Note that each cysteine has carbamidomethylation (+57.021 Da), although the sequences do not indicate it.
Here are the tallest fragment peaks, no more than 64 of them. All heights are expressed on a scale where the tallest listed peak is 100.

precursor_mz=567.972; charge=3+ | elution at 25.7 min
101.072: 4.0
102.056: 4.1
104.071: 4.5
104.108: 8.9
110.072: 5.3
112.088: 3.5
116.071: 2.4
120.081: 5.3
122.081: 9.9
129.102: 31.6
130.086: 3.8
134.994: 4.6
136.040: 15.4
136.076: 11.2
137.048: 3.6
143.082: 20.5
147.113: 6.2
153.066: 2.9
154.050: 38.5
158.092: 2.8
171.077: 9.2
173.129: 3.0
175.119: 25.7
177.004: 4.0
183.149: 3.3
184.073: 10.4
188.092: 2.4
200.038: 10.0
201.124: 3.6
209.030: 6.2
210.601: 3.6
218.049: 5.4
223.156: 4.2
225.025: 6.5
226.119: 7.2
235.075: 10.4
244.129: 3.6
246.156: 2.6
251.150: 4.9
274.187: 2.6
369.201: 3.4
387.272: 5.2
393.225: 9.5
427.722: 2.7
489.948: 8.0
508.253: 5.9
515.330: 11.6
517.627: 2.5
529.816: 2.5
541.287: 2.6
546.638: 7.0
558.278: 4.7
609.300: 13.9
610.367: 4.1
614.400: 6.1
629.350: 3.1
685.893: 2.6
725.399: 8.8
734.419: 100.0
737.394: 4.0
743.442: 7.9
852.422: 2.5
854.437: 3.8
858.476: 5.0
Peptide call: SM[Oxidation]PIRKDDEVQLVR
Chance of being right: 99%
Other possibilities: none
Molecular formula: C71H124N22O24S | Monoisotopic mass: 1700.8880 Da | Explained intensity: 42% | Bond coverage: 10 of 13 | Neutral mass: 1700.894 Da
Peaks accounted for: 175.119 [y(1)], 274.187 [y(2)], 387.272 [y(3)], 515.330 [y(4)], 614.400 [y(5)], 743.442 [y(6)], 858.476 [y(7)], 629.350 [y(10)²⁺], 685.893 [y(11)²⁺], 734.419 [y(12)²⁺], 489.948 [y(12)³⁺], 235.075 [b(2)], 158.092 [y(1)-NH3], 171.077 [b(2)-CH4SO], 546.638 [p-CH4SO³⁺], 610.367 [internal PIRKD], 725.399 [internal PIRKDD], 101.072 [imm. Q], 102.056 [imm. E], 112.088 [imm. R-NH3]

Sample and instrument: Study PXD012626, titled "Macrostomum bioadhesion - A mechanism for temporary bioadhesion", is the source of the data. The origin of the sample is Macrostomum lignano. Experimental condition: strain: DV1. The protease here was trypsin. How were the spectra acquired? On Q Exactive, using HCD.